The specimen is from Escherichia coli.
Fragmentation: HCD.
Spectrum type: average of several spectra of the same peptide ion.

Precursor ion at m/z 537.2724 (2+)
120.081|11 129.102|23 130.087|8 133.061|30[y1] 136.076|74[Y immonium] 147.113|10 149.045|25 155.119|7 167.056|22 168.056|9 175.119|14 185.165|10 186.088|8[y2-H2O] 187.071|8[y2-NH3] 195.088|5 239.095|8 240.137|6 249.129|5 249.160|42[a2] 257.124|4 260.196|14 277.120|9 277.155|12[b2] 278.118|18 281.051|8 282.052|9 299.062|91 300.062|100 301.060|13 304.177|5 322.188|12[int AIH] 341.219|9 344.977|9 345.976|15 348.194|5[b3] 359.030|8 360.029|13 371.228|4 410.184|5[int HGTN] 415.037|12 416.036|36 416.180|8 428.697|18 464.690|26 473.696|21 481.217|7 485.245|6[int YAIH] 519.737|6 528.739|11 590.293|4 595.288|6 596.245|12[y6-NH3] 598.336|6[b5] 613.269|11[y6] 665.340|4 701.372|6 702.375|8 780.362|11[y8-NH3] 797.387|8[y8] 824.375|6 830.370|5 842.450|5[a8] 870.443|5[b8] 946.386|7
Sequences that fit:
#1 LYAIHGTNAN, probability 0.99
Modifications: none | Intensity explained: 28% | Residues whose order the peaks leave open: L1-Y2, G6-N8